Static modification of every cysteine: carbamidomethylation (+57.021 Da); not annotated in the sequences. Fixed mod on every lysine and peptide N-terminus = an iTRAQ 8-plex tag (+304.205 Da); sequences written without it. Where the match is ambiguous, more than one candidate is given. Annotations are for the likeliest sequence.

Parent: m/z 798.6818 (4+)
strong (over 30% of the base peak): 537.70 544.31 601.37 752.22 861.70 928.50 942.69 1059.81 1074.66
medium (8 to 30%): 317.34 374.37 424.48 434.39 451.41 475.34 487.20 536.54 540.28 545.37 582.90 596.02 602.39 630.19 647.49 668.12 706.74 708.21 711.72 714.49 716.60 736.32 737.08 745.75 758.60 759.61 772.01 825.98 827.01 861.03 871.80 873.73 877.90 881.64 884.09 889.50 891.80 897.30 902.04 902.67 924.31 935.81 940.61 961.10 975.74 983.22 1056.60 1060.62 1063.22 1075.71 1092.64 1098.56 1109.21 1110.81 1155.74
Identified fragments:
| m/z | ion |
|---|---|
| 317.34 | y3 |
| 374.37 | y4 |
| 487.20 | y5 |
| 544.31 | y6 |
| 601.37 | y7 |
| 714.49 | y8 |
| 942.69 | y10 |
| 708.21 | y14++ |
| 772.01 | y16++ |
| 1059.81 | y21++ |
| 1109.21 | y22++ |
| 475.34 | b2 |
| 647.49 | b4 |
| 975.74 | b7 |
| 1074.66 | b8 |
| 752.22 | b12++ |
| 861.03 | b14++ |
| 889.50 | b15++ |
| 1056.60 | b8-H2O |
| 545.37 | y6 isotope |
| 602.39 | y7 isotope |
| 1075.71 | b8 isotope |
Possible sequences:
1. AVATEAQVPFLAM[Oxidation]AGPEFVEVIGGLGAAR | 99%
Mods: oxidation on M13 | Calculated mass: 3190.7003 Da | Protein: Mitochondrial inner membrane m-AAA protease component paraplegin (Spg7, Q7TT47) | Position in protein: 361-389 | Observed mass: 3190.698 Da

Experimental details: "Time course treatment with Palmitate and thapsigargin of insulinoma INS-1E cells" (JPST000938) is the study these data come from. Sampled organism(s): Rattus rattus. Digestion protease: trypsin. The instrument in this experiment was LTQ Orbitrap Velos; ions were fragmented by CID. The fragment scans are low resolution (about ±0.5 m/z).